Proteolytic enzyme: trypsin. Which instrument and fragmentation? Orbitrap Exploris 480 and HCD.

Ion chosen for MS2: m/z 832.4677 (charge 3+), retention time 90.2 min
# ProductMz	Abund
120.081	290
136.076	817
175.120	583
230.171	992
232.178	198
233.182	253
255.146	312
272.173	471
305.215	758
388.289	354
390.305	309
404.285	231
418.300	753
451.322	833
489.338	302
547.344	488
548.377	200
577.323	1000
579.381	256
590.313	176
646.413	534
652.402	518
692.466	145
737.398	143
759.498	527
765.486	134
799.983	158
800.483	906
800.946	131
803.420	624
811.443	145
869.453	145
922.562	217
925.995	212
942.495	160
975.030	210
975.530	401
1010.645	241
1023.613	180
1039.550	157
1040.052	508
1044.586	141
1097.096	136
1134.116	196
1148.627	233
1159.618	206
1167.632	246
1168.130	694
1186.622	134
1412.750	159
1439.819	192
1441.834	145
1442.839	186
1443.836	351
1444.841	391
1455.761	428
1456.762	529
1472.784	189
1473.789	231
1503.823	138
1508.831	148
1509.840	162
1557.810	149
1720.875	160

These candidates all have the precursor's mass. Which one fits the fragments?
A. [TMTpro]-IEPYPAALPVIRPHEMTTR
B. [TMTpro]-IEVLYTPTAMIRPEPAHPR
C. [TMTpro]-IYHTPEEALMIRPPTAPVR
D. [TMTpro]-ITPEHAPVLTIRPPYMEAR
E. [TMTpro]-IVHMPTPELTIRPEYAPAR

Best fit: B

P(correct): 0.99
Ions assigned:
y5: 577.323
immonium Y: 136.076
intact tag: 305.215
b1: 418.300
y7: 803.420
y1: 175.120
b3: 646.413
y13-17 M+1: 1456.762
b4: 759.498
b2: 547.344
y2: 272.173
y13-17: 1455.761
y17^2+ M+1: 975.530
y2-17: 255.146
a1: 390.305
y13 M+1: 1473.789
b5: 922.562
y17^2+: 975.030
y13: 1472.784
b6: 1023.613
y8-17: 942.495
y18^2+: 1039.550
y10-17: 1186.622